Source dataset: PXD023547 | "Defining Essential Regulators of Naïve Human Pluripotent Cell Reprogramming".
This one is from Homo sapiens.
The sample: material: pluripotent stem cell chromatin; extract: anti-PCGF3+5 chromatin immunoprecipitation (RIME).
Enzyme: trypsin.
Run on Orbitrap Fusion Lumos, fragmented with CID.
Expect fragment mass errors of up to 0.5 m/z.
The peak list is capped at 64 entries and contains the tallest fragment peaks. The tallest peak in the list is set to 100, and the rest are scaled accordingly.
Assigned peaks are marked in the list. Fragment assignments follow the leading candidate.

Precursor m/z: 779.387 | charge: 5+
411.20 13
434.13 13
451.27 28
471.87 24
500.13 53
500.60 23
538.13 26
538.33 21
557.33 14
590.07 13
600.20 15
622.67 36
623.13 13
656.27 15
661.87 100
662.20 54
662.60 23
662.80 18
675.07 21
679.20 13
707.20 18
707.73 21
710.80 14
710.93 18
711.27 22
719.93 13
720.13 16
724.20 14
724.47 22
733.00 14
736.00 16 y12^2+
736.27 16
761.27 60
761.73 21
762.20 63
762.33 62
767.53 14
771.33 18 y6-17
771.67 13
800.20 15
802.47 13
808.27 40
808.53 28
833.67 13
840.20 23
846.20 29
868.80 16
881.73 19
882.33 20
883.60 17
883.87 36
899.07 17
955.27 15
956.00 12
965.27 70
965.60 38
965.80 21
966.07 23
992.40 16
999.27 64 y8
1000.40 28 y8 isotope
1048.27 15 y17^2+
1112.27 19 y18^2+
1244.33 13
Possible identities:
1) [TMTpro]-ADN[Deamidated]NFNK[TMTpro]EQQNAFYEILNMPNLNEEQR (35%)
2) [TMTpro]-ADNN[Deamidated]FNK[TMTpro]EQQNAFYEILNMPNLNEEQR (35%)
3) [TMTpro]-ADNNFN[Deamidated]K[TMTpro]EQQNAFYEILNMPNLNEEQR (10%)
4) [TMTpro]-ADNNFNK[TMTpro]EQQN[Deamidated]AFYEILNMPNLNEEQR (10%)
The fragments leave the site open.
Protein match: Immunoglobulin G-binding protein A (spa, P38507) | Residues: 154-180